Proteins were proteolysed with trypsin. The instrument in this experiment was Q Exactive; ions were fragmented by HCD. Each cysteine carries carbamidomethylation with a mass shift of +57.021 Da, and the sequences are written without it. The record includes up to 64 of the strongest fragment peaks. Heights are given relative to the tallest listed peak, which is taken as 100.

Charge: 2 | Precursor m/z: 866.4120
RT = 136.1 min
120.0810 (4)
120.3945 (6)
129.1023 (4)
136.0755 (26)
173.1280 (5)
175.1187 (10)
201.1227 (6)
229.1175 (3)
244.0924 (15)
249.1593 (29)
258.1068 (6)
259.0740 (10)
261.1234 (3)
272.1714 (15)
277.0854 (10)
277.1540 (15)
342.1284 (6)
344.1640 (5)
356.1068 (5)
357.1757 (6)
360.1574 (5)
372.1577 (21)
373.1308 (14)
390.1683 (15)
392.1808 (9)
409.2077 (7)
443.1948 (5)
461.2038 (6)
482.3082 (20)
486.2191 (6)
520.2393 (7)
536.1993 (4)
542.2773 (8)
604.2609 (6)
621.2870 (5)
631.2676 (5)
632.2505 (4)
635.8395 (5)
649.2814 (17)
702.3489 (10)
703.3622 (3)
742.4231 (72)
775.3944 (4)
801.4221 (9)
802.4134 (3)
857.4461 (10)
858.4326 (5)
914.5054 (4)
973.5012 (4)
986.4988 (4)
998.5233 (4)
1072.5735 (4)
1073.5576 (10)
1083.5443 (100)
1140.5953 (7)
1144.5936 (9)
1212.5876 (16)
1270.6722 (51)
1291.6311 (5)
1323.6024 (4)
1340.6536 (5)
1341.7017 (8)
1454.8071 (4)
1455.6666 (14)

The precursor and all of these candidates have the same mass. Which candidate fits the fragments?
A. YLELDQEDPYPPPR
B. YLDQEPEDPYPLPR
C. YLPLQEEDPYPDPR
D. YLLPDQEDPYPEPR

The answer is B. Counting the matched b and y ions gives 4 for A, 15 for B, 4 for C and 4 for D.

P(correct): 99%
Identified fragments: 136.0755 Y immonium | 175.1187 y1 | 201.1227 int. LD-CO | 229.1175 int. LD | 244.0924 int. DQ | 249.1593 a2 | 258.1068 int. QE | 261.1234 int. PY | 272.1714 y2 | 277.1540 b2 | 342.1284 int. PED | 357.1757 int. LDQ | 392.1808 b3 | 482.3082 y4 | 486.2191 int. LDQE | 520.2393 b4 | 542.2773 y9++ | 621.2870 a5 | 631.2676 b5-H2O | 632.2505 b5-NH3 | 649.2814 b5 | 742.4231 y6 | 857.4461 y7 | 986.4988 y8 | 1083.5443 y9 | 1212.5876 y10 | 1340.6536 y11 | 1455.6666 y12
Looks chimeric with: EM[Oxidation]LAPTSAIVGQGLGDR/2 at m/z 865.94, with 277.0854 b2 | 390.1683 b3 | 461.2038 b4 | 702.3489 y7 | 801.4221 y8 | 914.5054 y9 | 1072.5735 y11 | 1270.6722 y13 | 1341.7017 y14